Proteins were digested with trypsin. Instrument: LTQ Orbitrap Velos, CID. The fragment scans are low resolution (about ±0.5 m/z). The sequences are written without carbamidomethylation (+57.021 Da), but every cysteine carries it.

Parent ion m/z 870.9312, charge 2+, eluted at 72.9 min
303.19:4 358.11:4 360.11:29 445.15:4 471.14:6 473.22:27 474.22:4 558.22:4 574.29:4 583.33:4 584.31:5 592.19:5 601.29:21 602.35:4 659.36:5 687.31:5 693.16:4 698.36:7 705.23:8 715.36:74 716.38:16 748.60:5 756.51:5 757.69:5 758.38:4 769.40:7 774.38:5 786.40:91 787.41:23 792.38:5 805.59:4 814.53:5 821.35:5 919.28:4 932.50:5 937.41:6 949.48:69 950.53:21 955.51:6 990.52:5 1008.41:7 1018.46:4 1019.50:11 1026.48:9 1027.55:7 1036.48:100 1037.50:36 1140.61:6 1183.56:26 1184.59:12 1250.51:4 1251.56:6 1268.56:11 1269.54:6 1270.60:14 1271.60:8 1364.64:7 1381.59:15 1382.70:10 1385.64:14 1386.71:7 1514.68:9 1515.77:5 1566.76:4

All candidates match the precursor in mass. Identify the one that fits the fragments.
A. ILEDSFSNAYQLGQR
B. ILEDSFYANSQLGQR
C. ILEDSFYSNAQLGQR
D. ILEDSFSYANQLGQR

Pick D, ILEDSFSYANQLGQR. Count the b and y ions that match: 22 for A, 20 for B, 22 for C and 26 for D.

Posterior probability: 0.99
Peak identities: 303.19 y2, 360.11 y3, 473.22 y4, 601.29 y5, 715.36 y6, 786.40 y7, 949.48 y8, 1036.48 y9, 1183.56 y10, 592.19 y10^2+, 1270.60 y11, 1385.64 y12, 1514.68 y13, 814.53 y14^2+, 471.14 b4, 558.22 b5, 705.23 b6, 792.38 b7, 955.51 b8, 1026.48 b9, 1140.61 b10, 1268.56 b11, 1381.59 b12, 1566.76 b14, 584.31 y5-NH3, 698.36 y6-NH3, 769.40 y7-NH3, 932.50 y8-NH3, 1018.46 y9-H2O, 1019.50 y9-NH3, 687.31 b6-H2O, 774.38 b7-H2O, 937.41 b8-H2O, 1008.41 b9-H2O, 1250.51 b11-H2O, 1251.56 b11-NH3, 1364.64 b12-NH3, 474.22 y4 isotope, 602.35 y5 isotope, 716.38 y6 isotope, 787.41 y7 isotope, 950.53 y8 isotope, 1027.55 b9 isotope, 1037.50 y9 isotope, 1184.59 y10 isotope, 1269.54 b11 isotope, 1271.60 y11 isotope, 1382.70 b12 isotope, 1386.71 y12 isotope, 1515.77 y13 isotope